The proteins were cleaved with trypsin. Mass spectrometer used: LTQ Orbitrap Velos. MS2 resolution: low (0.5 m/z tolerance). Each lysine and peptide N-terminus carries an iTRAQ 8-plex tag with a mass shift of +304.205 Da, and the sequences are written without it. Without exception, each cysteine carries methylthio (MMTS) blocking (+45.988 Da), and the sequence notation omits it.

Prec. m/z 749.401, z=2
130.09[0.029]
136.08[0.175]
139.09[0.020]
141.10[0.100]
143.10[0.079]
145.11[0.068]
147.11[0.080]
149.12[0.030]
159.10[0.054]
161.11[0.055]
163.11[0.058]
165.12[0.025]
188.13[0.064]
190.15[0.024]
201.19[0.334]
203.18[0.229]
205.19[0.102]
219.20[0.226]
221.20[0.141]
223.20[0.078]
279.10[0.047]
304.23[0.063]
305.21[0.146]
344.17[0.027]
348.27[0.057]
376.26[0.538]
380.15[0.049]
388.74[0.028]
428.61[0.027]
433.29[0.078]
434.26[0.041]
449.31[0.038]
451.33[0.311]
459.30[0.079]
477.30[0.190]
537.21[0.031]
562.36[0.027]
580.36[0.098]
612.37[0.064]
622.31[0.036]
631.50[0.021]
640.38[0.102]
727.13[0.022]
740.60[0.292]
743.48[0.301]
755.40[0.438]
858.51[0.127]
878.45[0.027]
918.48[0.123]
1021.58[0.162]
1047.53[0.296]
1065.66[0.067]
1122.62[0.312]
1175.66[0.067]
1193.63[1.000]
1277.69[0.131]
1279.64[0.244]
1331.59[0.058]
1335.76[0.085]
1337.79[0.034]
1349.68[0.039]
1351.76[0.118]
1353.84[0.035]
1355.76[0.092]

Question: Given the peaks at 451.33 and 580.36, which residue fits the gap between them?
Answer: Gap of 129.03 observed, consistent with residue mass 129.04 for glutamate (E).

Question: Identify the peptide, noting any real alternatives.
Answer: ATYDYEK (99%)

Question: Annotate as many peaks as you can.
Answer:
m/z 136.08: immonium Y
m/z 348.27: a1
m/z 376.26: b1
m/z 433.29: y1-H2O
m/z 449.31: a2
m/z 451.33: y1
m/z 459.30: b2-H2O
m/z 477.30: b2
m/z 562.36: y2-H2O
m/z 580.36: y2
m/z 612.37: a3
m/z 622.31: b3-H2O
m/z 640.38: b3
m/z 740.60: parent-H2O++
m/z 743.48: y3
m/z 755.40: b4
m/z 858.51: y4
m/z 918.48: b5
m/z 1021.58: y5
m/z 1047.53: b6
m/z 1122.62: y6

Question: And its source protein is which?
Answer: RING-type E3 ubiquitin transferase BRCA1 (VitviT2T_021970, A0ABY9D8J6), residues 167 to 173 (not unique: other genes encoding it, 4).

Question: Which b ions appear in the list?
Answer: b1, b2, b3, b4, b5 and b6.

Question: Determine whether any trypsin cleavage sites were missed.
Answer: None.